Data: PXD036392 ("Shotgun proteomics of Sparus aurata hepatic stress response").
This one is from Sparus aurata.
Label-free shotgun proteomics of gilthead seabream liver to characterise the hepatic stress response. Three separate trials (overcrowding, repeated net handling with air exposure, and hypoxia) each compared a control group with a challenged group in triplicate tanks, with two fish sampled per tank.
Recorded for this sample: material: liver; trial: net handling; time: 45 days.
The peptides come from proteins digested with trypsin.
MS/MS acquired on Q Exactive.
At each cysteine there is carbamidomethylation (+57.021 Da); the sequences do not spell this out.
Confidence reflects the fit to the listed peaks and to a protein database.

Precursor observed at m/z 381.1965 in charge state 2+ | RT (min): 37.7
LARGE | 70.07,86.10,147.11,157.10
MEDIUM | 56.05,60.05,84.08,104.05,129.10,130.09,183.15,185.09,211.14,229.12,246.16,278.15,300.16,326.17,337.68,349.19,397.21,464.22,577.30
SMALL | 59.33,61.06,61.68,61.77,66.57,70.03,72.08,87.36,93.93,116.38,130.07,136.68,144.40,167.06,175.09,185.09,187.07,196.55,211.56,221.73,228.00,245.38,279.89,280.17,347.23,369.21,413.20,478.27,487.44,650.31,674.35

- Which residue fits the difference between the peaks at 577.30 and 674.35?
  They sit 97.05 apart, and that matches proline (P) (residue mass 97.05).

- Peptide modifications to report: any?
  The answer is no.

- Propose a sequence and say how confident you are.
  SPLDAMK, probability 0.99

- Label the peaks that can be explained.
  a1 at 60.05 | immonium P at 70.07 | immonium K-NH3 at 84.08 | immonium L/I at 86.10 | immonium M at 104.05 | y1-H2O at 129.10 | y1-NH3 at 130.09 | y1 at 147.11 | a2 at 157.10 | int. PL-CO at 183.15 | b2 at 185.09 | int. DA at 187.07 | int. PL at 211.14 | int. LD at 229.12 | y2 at 278.15 | b3-H2O at 280.17 | int. LDA at 300.16 | int. PLD at 326.17 | y6^2 at 337.68 | y3 at 349.19 | int. PLDA at 397.21 | b4 at 413.20 | y4 at 464.22 | y5 at 577.30 | y6 at 674.35